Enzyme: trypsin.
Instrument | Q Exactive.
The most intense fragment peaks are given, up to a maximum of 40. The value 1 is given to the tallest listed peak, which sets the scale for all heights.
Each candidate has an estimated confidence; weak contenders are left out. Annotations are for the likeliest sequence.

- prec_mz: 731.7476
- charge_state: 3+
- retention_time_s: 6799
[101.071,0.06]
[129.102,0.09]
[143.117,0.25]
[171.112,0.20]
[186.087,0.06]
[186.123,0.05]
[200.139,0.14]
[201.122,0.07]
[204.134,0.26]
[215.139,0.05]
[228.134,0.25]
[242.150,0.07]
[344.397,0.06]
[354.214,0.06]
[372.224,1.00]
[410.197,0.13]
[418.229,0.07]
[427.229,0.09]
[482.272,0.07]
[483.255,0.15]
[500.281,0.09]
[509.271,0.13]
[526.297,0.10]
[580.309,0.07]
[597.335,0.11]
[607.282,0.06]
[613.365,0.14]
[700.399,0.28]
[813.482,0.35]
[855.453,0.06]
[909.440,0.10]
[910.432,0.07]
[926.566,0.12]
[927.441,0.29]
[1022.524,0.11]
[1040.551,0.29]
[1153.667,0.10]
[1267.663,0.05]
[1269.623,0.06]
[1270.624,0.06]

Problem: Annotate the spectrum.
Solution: 204.134 is y2+, 372.224 is y4+, 500.281 is y5+, 613.365 is y6+, 700.399 is y7+, 813.482 is y8+, 926.566 is y9+, 186.087 is b2+, 427.229 is b4+, 526.297 is b5+, 597.335 is b6+, 1267.663 is b13+, 129.102 is y1-H2O+, 186.123 is y2-H2O+, 354.214 is y4-H2O+, 483.255 is y5-NH3+, 509.271 is b5-NH3+, 580.309 is b6-NH3+, 909.440 is b10-H2O+, 910.432 is b10-NH3+, 1022.524 is b11-H2O+, 101.071 is a1+, 143.117 is GI-CO internal, 171.112 is GI internal, 200.139 is QV-CO internal, 201.122 is LS internal, 228.134 is QV internal, 242.150 is IQ internal

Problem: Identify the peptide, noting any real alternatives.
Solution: {"QGIQVATGDGILNLLSLQPAGK": "99%"}

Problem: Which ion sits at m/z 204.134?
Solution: m/z 204.134 is due to y2+, that is, the last 2 residues (GK), charge 1+.